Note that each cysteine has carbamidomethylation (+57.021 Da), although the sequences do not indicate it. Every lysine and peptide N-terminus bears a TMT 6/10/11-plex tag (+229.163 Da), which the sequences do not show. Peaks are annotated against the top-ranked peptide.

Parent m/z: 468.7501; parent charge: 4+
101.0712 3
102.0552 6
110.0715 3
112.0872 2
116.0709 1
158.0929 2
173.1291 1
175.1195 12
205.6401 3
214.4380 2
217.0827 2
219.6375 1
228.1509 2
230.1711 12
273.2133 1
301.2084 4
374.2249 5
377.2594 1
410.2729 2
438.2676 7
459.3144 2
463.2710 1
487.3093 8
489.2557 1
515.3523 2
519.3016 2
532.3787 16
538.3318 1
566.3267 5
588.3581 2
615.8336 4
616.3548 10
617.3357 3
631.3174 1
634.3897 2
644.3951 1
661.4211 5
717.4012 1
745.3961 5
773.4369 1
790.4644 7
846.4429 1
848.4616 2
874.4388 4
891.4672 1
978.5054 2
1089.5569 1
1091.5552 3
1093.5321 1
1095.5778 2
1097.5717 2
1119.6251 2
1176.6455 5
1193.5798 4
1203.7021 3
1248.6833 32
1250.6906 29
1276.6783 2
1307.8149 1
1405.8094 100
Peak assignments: 101.0712 Q immonium | 102.0552 E immonium | 110.0715 H immonium | 112.0872 R-NH3 immonium | 158.0929 y1-NH3+ | 175.1195 y1+ | 219.6375 b2++ | 230.1711 whole tag | 273.2133 a1+ | 301.2084 b1+ | 410.2729 a2+ | 438.2676 b2+ | 489.2557 y8++ | 519.3016 y4+ | 538.3318 a3+ | 566.3267 b3+ | 631.3174 y5-NH3+ | 848.4616 y7+ | 1193.5798 y10+
ID: AHQITDESLESTRR, 90%
Mods: only the fixed ones; Precursor error: +0.7 ppm; Explained intensity: 20%; Cleavages seen: 8 of 13; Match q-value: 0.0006; From protein: Synaptosomal-associated protein 23 (SNAP23, O00161); Protein positions: 13-26; Neutral mass: 1870.971 Da

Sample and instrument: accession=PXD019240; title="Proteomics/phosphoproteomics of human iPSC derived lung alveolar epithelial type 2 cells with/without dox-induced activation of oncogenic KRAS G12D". Species of origin: Homo sapiens. The sample: strain: iPSC line with NKX2-1 GFP and SFTPC tdTomato reporters; material: iPSC-derived alveolar epithelial type 2 cells; genotype: doxycycline-inducible KRAS G12D in AAVS1; extract: whole proteome; tmt mix: doxycycline vs vehicle. The proteins had been digested by trypsin. Instrument: Q Exactive HF-X. Processing: isotope clusters collapsed and converted to charge 1; other peaks left as measured.